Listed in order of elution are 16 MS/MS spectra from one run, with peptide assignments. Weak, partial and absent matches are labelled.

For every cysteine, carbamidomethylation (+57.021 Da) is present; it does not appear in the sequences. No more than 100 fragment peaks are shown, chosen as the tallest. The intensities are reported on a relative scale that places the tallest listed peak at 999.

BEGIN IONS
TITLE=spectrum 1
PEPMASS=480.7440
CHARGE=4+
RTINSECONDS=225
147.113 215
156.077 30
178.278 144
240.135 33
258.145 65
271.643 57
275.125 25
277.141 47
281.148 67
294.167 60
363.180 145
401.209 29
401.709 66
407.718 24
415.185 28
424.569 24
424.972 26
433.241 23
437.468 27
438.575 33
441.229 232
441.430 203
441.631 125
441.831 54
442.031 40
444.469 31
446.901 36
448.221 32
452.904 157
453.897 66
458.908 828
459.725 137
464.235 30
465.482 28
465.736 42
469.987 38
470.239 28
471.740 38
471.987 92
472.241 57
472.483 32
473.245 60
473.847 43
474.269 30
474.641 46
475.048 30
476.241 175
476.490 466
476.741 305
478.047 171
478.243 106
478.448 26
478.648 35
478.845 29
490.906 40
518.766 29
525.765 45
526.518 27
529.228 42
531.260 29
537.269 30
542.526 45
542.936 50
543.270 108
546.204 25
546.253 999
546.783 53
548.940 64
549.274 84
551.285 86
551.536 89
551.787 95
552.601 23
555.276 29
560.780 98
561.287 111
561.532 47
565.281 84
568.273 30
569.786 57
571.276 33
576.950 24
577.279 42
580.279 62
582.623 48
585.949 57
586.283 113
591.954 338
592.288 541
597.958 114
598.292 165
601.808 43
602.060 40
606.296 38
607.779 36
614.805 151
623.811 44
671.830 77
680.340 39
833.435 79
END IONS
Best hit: HRHDNRRDSGKPSTEK, probability 0.90
Formula: C76H126N32O27
Matched intensity: 53%
Backbone bonds with an ion: 7 of 15
Neutral mass: 1918.947 Da
Stretches of unproven order: H1-R2, H3-D4, N5-D8, S9-K11, S13-T14
Assignments:
mz,ion
147.113,y1
464.235,y4
561.287,y5
281.148,y5^2+
833.435,y8
458.908,y12^3+
542.936,y14^3+
294.167,b2
546.253,b4
363.180,b8^3+
680.340,b11^2+
453.897,b11^3+
548.940,b14^3+
591.954,b15^3+
258.145,y2-18
277.141,b2-17
529.228,b4-17
478.243,b7-17^2+
607.779,b10-17^2+
671.830,b11-17^2+
476.241,precursor-18^4+
476.490,precursor-17^4+
415.185,int. PSTE
476.741,precursor-17^4+ isotope
549.274,b14^3+ isotope
592.288,b15^3+ isotope

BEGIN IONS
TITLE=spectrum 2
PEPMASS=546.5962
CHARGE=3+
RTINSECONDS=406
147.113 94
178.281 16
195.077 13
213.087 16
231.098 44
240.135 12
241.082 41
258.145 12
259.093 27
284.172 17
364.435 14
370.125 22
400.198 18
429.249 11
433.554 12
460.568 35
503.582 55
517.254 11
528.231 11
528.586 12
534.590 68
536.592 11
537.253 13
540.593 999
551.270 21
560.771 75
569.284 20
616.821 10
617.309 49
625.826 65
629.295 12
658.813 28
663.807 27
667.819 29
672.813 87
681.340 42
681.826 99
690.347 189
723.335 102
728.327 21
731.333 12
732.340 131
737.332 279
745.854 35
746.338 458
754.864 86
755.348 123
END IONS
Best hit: EEELSRNSRSSSEK, probability 0.99
Formula: C63H108N22O29
Matched intensity: 77%
Backbone bonds with an ion: 6 of 13
Neutral mass: 1636.767 Da
Stretches of unproven order: S5-R9, S10-E13
Assignments:
mz,ion
147.113,y1
537.253,y5
569.284,y10^2+
625.826,y11^2+
690.347,y12^2+
460.568,y12^3+
754.864,y13^2+
503.582,y13^3+
259.093,b2
551.270,b9^2+
746.338,b13^2+
258.145,y2-18
517.254,y9-17^2+
560.771,y10-17^2+
616.821,y11-18^2+
617.309,y11-17^2+
681.340,y12-18^2+
241.082,b2-18
370.125,b3-18
629.295,b11-18^2+
672.813,b12-18^2+
737.332,b13-18^2+
231.098,a2
540.593,precursor-18^3+

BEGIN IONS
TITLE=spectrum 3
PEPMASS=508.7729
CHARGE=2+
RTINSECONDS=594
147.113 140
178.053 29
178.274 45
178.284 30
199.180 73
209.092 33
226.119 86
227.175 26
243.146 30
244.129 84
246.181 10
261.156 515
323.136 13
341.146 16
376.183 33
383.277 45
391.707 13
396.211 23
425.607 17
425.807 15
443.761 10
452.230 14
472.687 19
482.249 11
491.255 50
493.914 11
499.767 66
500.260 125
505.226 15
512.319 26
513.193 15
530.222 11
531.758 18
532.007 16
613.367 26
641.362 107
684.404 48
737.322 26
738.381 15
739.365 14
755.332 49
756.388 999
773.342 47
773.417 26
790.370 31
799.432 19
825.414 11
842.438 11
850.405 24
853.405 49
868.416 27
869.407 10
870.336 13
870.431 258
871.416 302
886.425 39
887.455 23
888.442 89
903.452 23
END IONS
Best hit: LLREEDNK, probability 0.99
Formula: C42H73N13O16
Matched intensity: 71%
Backbone bonds with an ion: 7 of 7
Neutral mass: 1015.531 Da
Stretches of unproven order: none
Assignments:
mz,ion
147.113,y1
261.156,y2
376.183,y3
505.226,y4
790.370,y6
903.452,y7
452.230,y7^2+
227.175,b2
383.277,b3
512.319,b4
641.362,b5
756.388,b6
870.431,b7
243.146,y2-18
244.129,y2-17
773.342,y6-17
886.425,y7-17
738.381,b6-18
739.365,b6-17
853.405,b7-17
199.180,a2
613.367,a5
842.438,a7
499.767,precursor-18^2+
500.260,precursor-17^2+
530.222,int. REED

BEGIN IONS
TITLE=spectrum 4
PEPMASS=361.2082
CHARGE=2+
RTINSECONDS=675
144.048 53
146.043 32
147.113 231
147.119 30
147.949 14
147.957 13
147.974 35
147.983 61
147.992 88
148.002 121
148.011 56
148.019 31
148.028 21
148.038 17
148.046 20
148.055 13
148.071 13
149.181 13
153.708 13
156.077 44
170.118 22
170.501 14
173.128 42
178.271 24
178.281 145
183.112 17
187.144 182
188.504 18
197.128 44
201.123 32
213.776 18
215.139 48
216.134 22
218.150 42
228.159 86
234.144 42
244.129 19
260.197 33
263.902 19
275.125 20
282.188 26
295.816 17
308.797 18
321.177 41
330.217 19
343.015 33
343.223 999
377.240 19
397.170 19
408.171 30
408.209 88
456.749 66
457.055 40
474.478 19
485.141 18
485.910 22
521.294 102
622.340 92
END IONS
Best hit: VTLSSSK, probability 0.98
Formula: C30H56N8O12
Matched intensity: 20%
Backbone bonds with an ion: 6 of 6
Neutral mass: 720.402 Da
Stretches of unproven order: none
Assignments:
mz,ion
147.113,y1
234.144,y2
321.177,y3
408.209,y4
521.294,y5
622.340,y6
201.123,b2
216.134,y2-18
183.112,b2-18
173.128,a2

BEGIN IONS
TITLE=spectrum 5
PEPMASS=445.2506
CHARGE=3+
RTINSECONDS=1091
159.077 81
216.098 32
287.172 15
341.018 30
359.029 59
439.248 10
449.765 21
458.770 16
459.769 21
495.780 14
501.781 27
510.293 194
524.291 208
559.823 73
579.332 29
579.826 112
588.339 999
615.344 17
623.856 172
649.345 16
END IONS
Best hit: SAGVTLRSQRMK, probability 0.99
Formula: C54H100N20O17S
Matched intensity: 83%
Backbone bonds with an ion: 6 of 11
Neutral mass: 1332.730 Da
Stretches of unproven order: L6-R7, S8-K12
Assignments:
mz,ion
649.345,y5
459.769,y7^2+
510.293,y8^2+
559.823,y9^2+
588.339,y10^2+
623.856,y11^2+
159.077,b2
216.098,b3
501.781,y8-17^2+
579.332,y10-18^2+
579.826,y10-17^2+
615.344,y11-17^2+
439.248,precursor-18^3+

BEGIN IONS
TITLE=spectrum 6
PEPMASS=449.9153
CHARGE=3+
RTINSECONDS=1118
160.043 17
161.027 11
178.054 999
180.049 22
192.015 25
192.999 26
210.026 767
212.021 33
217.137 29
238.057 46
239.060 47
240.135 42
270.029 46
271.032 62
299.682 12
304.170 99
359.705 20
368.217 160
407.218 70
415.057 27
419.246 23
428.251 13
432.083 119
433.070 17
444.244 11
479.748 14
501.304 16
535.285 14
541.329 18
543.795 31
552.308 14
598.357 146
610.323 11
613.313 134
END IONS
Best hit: MLPRDERRFK, probability 0.60
Neutral mass: 1346.724 Da
Assignments:
mz,ion
368.217,y5^2+
552.308,y8^2+
613.313,b5
359.705,y5-17^2+
543.795,y8-17^2+
217.137,a2
444.244,precursor-17^3+

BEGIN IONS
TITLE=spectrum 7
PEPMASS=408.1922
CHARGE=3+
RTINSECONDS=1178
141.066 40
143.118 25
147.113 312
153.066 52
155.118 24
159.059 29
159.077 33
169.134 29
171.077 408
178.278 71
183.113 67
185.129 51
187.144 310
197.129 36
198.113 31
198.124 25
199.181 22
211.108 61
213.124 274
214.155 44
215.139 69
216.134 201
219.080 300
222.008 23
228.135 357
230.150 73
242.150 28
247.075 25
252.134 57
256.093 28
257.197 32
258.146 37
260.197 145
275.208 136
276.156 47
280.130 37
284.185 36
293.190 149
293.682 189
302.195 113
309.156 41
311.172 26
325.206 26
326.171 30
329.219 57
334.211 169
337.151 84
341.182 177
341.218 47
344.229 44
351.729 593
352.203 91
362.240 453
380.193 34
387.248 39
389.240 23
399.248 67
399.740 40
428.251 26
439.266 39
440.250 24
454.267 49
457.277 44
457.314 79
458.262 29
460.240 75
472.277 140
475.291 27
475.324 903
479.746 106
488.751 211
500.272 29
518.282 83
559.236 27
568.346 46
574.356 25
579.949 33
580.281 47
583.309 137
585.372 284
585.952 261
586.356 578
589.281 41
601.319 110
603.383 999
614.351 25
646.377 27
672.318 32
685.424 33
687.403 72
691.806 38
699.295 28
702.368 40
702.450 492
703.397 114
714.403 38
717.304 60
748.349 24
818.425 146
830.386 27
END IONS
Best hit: DMGTDGKEELK, probability 0.90
Formula: C49H83N13O21S
Matched intensity: 15%
Backbone bonds with an ion: 9 of 10
Neutral mass: 1221.555 Da
Stretches of unproven order: D1-M2
Assignments:
mz,ion
147.113,y1
260.197,y2
389.240,y3
518.282,y4
646.377,y5
703.397,y6
352.203,y6^2+
818.425,y7
460.240,y8^2+
488.751,y9^2+
326.171,y9^3+
247.075,b2
500.272,y4-18
479.746,y9-18^2+
219.080,a2

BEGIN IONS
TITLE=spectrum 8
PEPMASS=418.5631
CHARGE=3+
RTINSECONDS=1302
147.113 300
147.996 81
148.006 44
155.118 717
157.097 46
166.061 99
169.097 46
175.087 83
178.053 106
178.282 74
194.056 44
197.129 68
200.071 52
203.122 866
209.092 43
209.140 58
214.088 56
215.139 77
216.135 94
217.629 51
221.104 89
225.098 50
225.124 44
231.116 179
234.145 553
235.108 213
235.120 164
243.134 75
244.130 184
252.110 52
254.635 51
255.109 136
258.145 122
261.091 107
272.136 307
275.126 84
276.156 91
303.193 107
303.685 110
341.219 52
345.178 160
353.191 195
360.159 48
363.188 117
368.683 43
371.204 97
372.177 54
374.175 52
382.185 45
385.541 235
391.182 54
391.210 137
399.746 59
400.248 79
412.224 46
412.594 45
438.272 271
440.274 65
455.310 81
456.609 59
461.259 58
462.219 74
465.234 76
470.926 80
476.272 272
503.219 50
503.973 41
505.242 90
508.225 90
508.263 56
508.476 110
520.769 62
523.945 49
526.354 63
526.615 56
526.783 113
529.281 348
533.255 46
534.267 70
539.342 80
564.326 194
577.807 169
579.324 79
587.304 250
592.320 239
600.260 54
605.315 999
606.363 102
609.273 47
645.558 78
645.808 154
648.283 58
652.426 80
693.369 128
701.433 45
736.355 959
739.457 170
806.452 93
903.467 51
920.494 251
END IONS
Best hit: VPHNINFREK, probability 0.90
Formula: C56H88N18O15
Matched intensity: 16%
Backbone bonds with an ion: 8 of 9
Neutral mass: 1252.667 Da
Stretches of unproven order: F7-R8
Assignments:
mz,ion
147.113,y1
276.156,y2
579.324,y4
693.369,y5
806.452,y6
920.494,y7
529.281,y8^2+
353.191,y8^3+
577.807,y9^2+
385.541,y9^3+
197.129,b2
258.145,y2-18
903.467,y7-17
520.769,y8-17^2+

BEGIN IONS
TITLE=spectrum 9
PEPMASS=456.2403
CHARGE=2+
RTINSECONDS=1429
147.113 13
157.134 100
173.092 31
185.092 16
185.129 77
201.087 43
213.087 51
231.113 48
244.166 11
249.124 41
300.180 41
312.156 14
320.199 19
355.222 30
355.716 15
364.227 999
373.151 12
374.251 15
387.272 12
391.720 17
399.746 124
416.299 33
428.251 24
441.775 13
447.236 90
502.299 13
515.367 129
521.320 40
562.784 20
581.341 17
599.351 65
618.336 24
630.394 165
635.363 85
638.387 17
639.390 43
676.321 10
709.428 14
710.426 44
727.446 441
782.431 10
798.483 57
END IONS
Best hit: EFNFRAK, probability 0.90
Formula: C42H62N12O11
Matched intensity: 12%
Backbone bonds with an ion: 5 of 6
Neutral mass: 910.466 Da
Stretches of unproven order: R5-A6
Assignments:
mz,ion
147.113,y1
374.251,y3
521.320,y4
635.363,y5
782.431,y6
391.720,y6^2+
618.336,y5-17
373.151,b3-18
676.321,b5-18
249.124,a2
447.236,precursor-18^2+

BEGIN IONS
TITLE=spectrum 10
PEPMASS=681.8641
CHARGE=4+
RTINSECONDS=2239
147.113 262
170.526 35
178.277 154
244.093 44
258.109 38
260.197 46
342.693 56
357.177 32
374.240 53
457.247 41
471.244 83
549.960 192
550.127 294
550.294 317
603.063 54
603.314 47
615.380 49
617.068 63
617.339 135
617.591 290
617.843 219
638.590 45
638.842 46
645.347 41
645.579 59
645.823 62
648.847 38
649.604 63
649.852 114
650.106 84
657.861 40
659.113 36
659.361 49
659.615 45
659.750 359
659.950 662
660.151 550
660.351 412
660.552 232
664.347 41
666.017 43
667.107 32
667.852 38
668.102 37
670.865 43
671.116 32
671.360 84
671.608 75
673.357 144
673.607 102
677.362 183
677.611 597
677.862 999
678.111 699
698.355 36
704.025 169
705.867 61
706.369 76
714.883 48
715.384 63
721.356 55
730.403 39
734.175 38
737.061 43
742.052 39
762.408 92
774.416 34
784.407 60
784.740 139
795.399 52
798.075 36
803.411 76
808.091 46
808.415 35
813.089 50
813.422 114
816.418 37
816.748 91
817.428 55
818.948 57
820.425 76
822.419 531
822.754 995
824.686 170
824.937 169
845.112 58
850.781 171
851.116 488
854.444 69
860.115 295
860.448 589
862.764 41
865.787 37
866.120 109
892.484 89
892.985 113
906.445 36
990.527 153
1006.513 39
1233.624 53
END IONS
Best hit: EEIRRQEFLLNCLHRDLQGGIK, probability 0.99
Formula: C117H194N38O35S
Matched intensity: 52%
Backbone bonds with an ion: 14 of 21
Neutral mass: 2723.427 Da
Stretches of unproven order: I3-R5, Q6-E7, C12-R15, L17-Q18
Assignments:
mz,ion
147.113,y1
260.197,y2
374.240,y4
615.380,y6
730.403,y7
648.847,y11^2+
705.867,y12^2+
762.408,y13^2+
818.948,y14^2+
892.484,y15^2+
617.339,y20^4+
649.604,y21^4+
342.693,b5^2+
471.244,b7^2+
657.861,b10^2+
714.883,b11^2+
704.025,b16^3+
784.407,b18^3+
803.411,b19^3+
822.419,b20^3+
860.115,b21^3+
706.369,b11-17^2+
677.362,precursor-18^4+
677.611,precursor-17^4+
357.177,int. DLQ
617.591,y20^4+ isotope
617.843,y20^4+ 2nd isotope
649.852,y21^4+ isotope
650.106,y21^4+ 2nd isotope
677.862,precursor-17^4+ isotope
678.111,precursor-17^4+ 2nd isotope
715.384,b11^2+ isotope
784.740,b18^3+ isotope
822.754,b20^3+ isotope
860.448,b21^3+ isotope
892.985,y15^2+ isotope

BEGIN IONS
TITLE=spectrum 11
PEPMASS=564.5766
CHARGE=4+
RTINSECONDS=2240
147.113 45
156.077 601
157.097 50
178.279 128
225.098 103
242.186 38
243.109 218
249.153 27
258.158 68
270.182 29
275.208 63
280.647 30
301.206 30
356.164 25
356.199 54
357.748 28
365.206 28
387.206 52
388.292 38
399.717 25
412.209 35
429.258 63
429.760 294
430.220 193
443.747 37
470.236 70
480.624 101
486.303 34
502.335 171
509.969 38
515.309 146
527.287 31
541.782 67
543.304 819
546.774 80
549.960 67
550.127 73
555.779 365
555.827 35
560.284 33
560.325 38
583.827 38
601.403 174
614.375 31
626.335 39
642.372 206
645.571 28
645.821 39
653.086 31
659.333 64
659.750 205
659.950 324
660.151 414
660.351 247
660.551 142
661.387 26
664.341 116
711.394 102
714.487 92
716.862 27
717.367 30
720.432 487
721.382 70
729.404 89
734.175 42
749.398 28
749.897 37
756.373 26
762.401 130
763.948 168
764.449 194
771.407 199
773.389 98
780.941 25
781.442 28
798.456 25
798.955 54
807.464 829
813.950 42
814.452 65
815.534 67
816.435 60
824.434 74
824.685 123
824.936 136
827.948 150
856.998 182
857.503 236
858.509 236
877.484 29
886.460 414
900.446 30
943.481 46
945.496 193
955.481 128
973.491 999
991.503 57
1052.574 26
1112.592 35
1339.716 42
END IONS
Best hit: RWSIVSSPEREITLVNLKK, probability 0.99
Formula: C101H171N29O29
Matched intensity: 43%
Backbone bonds with an ion: 13 of 18
Neutral mass: 2254.277 Da
Stretches of unproven order: R1-S3, P8-E11
Assignments:
mz,ion
147.113,y1
275.208,y2
388.292,y3
502.335,y4
601.403,y5
301.206,y5^2+
714.487,y6
357.748,y6^2+
815.534,y7
720.432,y12^2+
480.624,y12^3+
763.948,y13^2+
807.464,y14^2+
856.998,y15^2+
430.220,b3
543.304,b4
642.372,b5
729.404,b6
365.206,b6^2+
816.435,b7
664.341,b11^2+
771.407,b13^2+
827.948,b14^2+
877.484,b15^2+
798.456,y14-18^2+
798.955,y14-17^2+
412.209,b3-18
711.394,b6-18
356.199,b6-18^2+
399.717,b7-18^2+
762.401,b13-18^2+
515.309,a4
614.375,a5
560.325,precursor-17^4+
470.236,int. SPER
764.449,y13^2+ isotope
857.503,y15^2+ isotope

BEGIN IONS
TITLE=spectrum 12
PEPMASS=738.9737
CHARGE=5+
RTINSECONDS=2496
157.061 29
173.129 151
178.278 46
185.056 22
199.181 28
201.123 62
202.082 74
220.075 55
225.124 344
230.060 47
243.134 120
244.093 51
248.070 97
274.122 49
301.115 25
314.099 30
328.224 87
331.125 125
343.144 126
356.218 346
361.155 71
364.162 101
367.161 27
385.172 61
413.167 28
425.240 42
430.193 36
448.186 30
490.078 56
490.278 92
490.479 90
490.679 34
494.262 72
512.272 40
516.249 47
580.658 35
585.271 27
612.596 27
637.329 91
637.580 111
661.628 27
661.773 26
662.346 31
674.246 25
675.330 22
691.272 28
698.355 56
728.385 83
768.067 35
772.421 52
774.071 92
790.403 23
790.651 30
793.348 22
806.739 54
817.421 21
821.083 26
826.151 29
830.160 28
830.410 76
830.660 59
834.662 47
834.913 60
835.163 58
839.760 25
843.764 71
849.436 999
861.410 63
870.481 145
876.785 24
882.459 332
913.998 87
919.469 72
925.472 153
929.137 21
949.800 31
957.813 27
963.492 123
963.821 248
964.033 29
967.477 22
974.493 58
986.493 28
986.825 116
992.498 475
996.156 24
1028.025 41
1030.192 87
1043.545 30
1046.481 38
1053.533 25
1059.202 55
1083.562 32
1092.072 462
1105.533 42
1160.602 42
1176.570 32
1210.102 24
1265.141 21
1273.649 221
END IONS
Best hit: [Acetyl]-SLICSISNEVPEHPCVSPVSNHVYERRLIEK, probability 0.99
Formula: C159H256N46O51S2
Matched intensity: 71%
Backbone bonds with an ion: 15 of 30
Neutral mass: 3689.832 Da
Stretches of unproven order: S1-L2, P11-E12, C15-V16, P18-V19, S20-K31
Assignments:
mz,ion
772.421,y12^2+
870.481,y14^2+
580.658,y14^3+
913.998,y15^2+
1043.545,y17^2+
1092.072,y18^2+
728.385,y18^3+
1160.602,y19^2+
774.071,y19^3+
1273.649,y21^2+
849.436,y21^3+
882.459,y22^3+
925.472,y23^3+
963.492,y24^3+
992.498,y25^3+
1030.192,y26^3+
1059.202,y27^3+
243.134,b2
356.218,b3
516.249,b4
1046.481,b9
1083.562,y18-17^2+
1265.141,y21-17^2+
225.124,b2-18
585.271,b5-18
698.355,b6-18
328.224,a3
173.129,int. SI-28
201.123,int. SI
202.082,int. SN
220.075,int. CS-28
230.060,int. CS-18
244.093,int. NE
248.070,int. CS
274.122,int. IC
331.125,int. SNE
343.144,int. ICS-18
361.155,int. ICS
364.162,int. PEH
430.193,int. SNEV
448.186,int. CSIS
963.821,y24^3+ isotope

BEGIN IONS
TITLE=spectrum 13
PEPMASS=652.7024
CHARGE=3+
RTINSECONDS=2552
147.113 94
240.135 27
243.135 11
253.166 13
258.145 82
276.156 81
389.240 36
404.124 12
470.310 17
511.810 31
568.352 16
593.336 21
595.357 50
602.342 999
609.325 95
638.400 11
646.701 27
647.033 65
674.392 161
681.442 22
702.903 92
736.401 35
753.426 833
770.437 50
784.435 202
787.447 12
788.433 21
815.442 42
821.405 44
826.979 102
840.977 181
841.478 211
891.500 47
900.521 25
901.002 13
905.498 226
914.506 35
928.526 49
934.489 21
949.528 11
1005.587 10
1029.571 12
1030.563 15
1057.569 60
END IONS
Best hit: RLSLPADIRIPDGYLEK, probability 0.99
Formula: C88H146N24O26
Matched intensity: 87%
Backbone bonds with an ion: 10 of 16
Neutral mass: 1955.085 Da
Stretches of unproven order: R1-L4, P5-A6, I8-R9, P11-D12
Assignments:
mz,ion
147.113,y1
276.156,y2
389.240,y3
609.325,y5
821.405,y7
934.489,y8
602.342,y10^2+
470.310,b4
638.400,b6
753.426,b7
511.810,b9^2+
568.352,b10^2+
674.392,b12^2+
702.903,b13^2+
784.435,b14^2+
840.977,b15^2+
905.498,b16^2+
258.145,y2-18
593.336,y10-18^2+
891.500,y16-18^2+
253.166,b2-17
736.401,b7-17
1005.587,b9-17
646.701,precursor-18^3+
647.033,precursor-17^3+
243.135,int. LE
841.478,b15^2+ isotope

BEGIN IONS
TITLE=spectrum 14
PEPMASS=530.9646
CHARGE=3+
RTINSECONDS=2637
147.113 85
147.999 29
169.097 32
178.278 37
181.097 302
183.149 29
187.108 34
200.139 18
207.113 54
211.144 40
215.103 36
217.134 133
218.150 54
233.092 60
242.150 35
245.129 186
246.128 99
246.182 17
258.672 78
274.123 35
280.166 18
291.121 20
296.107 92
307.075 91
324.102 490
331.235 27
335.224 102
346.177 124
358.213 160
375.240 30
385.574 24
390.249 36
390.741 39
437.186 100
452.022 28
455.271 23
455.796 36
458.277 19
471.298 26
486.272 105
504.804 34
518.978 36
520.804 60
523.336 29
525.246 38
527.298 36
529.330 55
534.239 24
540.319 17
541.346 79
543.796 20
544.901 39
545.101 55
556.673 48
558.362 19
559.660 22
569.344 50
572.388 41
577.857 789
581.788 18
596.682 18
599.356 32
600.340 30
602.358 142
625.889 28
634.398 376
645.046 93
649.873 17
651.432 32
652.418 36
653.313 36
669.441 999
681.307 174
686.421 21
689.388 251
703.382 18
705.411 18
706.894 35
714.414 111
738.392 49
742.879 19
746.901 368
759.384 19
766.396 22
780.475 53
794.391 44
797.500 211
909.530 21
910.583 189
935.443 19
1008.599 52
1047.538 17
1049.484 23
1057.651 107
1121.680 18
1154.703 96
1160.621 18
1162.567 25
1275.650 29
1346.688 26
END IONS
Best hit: YCLPFLQPGRLVK, probability 0.99
Formula: C75H119N19O17S
Matched intensity: 63%
Backbone bonds with an ion: 10 of 12
Neutral mass: 1589.872 Da
Stretches of unproven order: G9-L11
Assignments:
mz,ion
147.113,y1
246.182,y2
572.388,y5
669.441,y6
335.224,y6^2+
797.500,y7
910.583,y8
455.796,y8^2+
1057.651,y9
529.330,y9^2+
1154.703,y10
577.857,y10^2+
385.574,y10^3+
634.398,y11^2+
714.414,y12^2+
324.102,b2
437.186,b3
534.239,b4
681.307,b5
794.391,b6
652.418,y6-17
780.475,y7-17
390.741,y7-17^2+
569.344,y10-17^2+
625.889,y11-17^2+
296.107,a2
653.313,a5
766.396,a6
183.149,int. LP-28
211.144,int. LP
217.134,int. PF-28
242.150,int. LQ
245.129,int. PF
246.128,int. CL-28
274.123,int. CL
358.213,int. LPF
471.298,int. LPFL
486.272,int. PFLQ
523.336,int. PGRLV

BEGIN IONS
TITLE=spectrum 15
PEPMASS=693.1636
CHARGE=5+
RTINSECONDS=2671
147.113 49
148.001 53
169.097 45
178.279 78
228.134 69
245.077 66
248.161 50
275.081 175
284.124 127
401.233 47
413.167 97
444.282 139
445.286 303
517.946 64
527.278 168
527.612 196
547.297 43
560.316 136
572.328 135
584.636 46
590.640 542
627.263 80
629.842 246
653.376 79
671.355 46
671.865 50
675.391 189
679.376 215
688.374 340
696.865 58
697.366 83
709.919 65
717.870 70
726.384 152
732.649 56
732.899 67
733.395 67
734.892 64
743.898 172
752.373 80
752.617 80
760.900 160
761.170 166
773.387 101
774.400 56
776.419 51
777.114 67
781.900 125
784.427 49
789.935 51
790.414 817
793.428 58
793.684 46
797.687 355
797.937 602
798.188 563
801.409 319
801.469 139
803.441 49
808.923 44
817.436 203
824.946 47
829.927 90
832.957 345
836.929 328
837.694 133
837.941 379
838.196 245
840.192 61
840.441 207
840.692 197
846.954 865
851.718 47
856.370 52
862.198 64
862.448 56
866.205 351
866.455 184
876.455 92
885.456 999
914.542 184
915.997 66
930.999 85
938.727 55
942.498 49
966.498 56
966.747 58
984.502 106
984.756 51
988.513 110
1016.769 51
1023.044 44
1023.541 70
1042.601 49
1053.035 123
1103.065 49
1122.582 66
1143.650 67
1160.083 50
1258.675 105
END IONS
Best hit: NCFIRGSVVRYVQLPADEVDTQLLQDAARK, probability 0.99
Formula: C150H245N45O47S
Matched intensity: 58%
Backbone bonds with an ion: 17 of 29
Neutral mass: 3460.782 Da
Stretches of unproven order: N1-C2, F3-V12, A27-R29
Assignments:
mz,ion
147.113,y1
445.286,y4
560.316,y5
688.374,y6
401.233,y7^2+
914.542,y8
1042.601,y9
1143.650,y10
572.328,y10^2+
1258.675,y11
629.842,y11^2+
679.376,y12^2+
743.898,y13^2+
801.409,y14^2+
836.929,y15^2+
885.456,y16^2+
590.640,y16^3+
275.081,b2
726.384,b12^2+
790.414,b13^2+
527.278,b13^3+
846.954,b14^2+
930.999,b16^2+
988.513,b17^2+
1053.035,b18^2+
1160.083,b20^2+
784.427,y7-17
734.892,y13-18^2+
876.455,y16-18^2+
717.870,b12-17^2+
781.900,b13-17^2+
837.941,b14-18^2+
866.205,precursor^4+
169.097,int. PA
228.134,int. VQ
245.077,int. DE
284.124,int. PAD
413.167,int. PADE
547.297,int. RYVQ
627.263,int. PADEVD
527.612,b13^3+ isotope
866.455,precursor^4+ isotope

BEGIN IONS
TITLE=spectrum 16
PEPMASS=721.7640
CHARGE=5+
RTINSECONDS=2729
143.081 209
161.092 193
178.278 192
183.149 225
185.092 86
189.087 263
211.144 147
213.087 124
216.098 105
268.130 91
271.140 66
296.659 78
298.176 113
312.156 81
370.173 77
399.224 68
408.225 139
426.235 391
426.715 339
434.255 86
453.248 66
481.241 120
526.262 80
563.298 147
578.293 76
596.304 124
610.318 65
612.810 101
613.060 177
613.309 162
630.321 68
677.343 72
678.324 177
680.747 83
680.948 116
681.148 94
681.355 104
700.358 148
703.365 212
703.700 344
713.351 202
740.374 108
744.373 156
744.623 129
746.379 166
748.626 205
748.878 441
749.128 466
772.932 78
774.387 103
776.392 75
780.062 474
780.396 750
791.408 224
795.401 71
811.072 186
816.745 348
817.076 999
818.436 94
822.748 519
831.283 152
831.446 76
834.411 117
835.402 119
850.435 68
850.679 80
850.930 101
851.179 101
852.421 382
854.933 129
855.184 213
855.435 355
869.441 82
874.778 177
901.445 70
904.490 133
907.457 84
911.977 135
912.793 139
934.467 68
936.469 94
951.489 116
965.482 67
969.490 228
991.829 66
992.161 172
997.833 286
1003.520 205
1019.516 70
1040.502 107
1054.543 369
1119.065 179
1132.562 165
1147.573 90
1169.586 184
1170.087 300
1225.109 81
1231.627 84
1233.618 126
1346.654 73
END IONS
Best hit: STPLSQPSANGVQTEGLDYDRLKQDILDEMRK, probability 0.99
Formula: C152H250N44O55S
Matched intensity: 44%
Backbone bonds with an ion: 22 of 31
Neutral mass: 3603.784 Da
Stretches of unproven order: S1-T2, P3-L4, S5-Q6, G16-L17, Y19-D20, R21-K23, M30-K32
Assignments:
mz,ion
434.255,y3
563.298,y4
678.324,y5
791.408,y6
904.490,y7
1019.516,y8
1147.573,y9
772.932,y12^2+
911.977,y14^2+
969.490,y15^2+
1054.543,y17^2+
703.365,y17^3+
1119.065,y18^2+
746.379,y18^3+
1169.586,y19^2+
780.062,y19^3+
1233.618,y20^2+
822.748,y20^3+
874.778,y22^3+
912.793,y23^3+
936.469,y24^3+
965.482,y25^3+
997.833,y26^3+
189.087,b2
399.224,b4
869.441,b9
1040.502,b11
774.387,y6-17
1225.109,y20-17^2+
268.130,b3-18
596.304,b6-18
780.396,b8-18
161.092,a2
271.140,int. NGV
298.176,int. PLS
370.173,int. PSAN
426.235,int. PLSQ
526.262,int. PSANGV
610.318,int. PLSQPS
703.700,y17^3+ isotope
1170.087,y19^2+ isotope

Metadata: The study covers Homo sapiens and Mus musculus. The sample: genotype: JMJD5 catalytically dead mutant. Peptides were produced with trypsin as the protease. Tandem mass spectra were obtained on Orbitrap Fusion Lumos by means of HCD fragmentation.